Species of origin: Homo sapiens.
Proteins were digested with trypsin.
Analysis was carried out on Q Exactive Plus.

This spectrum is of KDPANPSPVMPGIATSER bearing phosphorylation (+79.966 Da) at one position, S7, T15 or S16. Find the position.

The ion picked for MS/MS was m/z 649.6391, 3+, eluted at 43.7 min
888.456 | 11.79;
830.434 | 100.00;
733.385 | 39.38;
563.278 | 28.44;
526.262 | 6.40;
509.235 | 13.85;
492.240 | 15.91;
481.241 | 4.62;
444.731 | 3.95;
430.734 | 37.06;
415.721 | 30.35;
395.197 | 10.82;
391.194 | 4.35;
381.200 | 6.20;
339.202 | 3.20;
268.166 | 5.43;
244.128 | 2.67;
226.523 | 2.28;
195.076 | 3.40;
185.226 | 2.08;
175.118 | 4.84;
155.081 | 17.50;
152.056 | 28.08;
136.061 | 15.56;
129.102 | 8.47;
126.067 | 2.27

The site is S7, that is, KDPANPS(ph)PVMPGIATSER. S7 accounts for y8^2 at 415.721, y7 at 733.385 and y8 at 830.434, which T15 cannot do. S7 fits y8^2 at 415.721, y7 at 733.385 and y8 at 830.434; the alternative, S16, fails to.

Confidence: confident
Identified fragments: 830.434 [y8]; 733.385 [y7]; 415.721 [y8^2]; 563.278 [y5]; 155.081 [internal PG]; 492.240 [y4]; 509.235 [b5-17]; 888.456 [b9-98]; 526.262 [b5]; 268.166 [internal PGI]; 175.118 [y1]; 481.241 [y9^2]; 391.194 [y3]; 444.731 [b9-98^2]; 339.202 [internal PGIA]; 244.128 [b2]